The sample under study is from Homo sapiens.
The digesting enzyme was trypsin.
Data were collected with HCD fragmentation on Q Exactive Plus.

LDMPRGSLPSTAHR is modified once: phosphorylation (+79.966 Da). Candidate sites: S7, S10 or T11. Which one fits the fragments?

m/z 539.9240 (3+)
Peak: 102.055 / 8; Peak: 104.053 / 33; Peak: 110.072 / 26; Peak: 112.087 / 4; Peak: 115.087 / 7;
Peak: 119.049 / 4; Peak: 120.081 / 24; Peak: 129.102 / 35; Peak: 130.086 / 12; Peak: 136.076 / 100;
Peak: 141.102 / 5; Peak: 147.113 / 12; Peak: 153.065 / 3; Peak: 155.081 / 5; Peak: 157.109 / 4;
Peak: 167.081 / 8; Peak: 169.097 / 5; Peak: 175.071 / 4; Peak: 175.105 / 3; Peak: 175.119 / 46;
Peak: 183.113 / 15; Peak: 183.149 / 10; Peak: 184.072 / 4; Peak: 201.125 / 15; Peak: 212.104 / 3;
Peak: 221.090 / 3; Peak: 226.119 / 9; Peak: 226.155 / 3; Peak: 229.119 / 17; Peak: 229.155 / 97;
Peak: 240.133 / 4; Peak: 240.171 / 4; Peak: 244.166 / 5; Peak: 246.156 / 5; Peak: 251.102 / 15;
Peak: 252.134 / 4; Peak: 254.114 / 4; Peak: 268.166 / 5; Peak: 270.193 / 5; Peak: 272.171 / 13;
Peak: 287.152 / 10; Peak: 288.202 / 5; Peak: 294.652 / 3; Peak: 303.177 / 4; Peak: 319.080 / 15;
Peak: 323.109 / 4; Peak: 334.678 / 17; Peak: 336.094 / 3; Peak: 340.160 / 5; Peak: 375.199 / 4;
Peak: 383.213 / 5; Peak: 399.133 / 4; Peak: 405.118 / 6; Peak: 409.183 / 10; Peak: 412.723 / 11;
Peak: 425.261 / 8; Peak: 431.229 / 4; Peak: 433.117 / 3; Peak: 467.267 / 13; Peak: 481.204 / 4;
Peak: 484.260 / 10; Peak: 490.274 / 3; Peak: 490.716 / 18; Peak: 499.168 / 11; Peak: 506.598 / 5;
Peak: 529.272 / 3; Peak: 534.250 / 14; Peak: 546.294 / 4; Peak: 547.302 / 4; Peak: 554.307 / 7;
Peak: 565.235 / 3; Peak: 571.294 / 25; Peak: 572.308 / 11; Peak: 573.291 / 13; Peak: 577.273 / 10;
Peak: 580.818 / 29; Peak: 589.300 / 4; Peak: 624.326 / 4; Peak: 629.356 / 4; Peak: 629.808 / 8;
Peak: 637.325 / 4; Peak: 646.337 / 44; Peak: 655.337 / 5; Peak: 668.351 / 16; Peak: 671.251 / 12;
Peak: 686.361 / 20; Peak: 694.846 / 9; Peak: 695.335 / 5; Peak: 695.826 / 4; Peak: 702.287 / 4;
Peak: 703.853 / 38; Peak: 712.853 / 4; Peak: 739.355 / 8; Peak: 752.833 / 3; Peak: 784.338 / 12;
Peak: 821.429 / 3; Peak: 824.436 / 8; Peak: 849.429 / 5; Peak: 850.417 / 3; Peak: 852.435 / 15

S7 is the site: LDMPRGS[Phospho]LPSTAHR. Compatible with y6++ at 334.678, y5 at 571.294 and y6 at 668.351: S7. Not compatible: S10. When tested against y6++ at 334.678, y5 at 571.294 and y6 at 668.351, the placement at S7 holds and the placement at T11 does not.

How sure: 0.99
Ions assigned: 175.119: y1 | 646.337: y12-H3PO4++ | 703.853: y13-H3PO4++ | 104.053: immonium M | 580.818: y11-H3PO4++ | 110.072: immonium H | 571.294: y5 | 229.119: b2 | 334.678: y6++ | 668.351: y6 | 852.435: b8-H3PO4 | 201.125: a2 | 534.250: precursor-NH3+++ | 484.260: y4 | 629.808: y11++ | 739.355: b7-H3PO4 | 383.213: y3 | 695.335: y12++ | 157.109: y1-H2O | 112.087: immonium R-NH3 | 752.833: y13++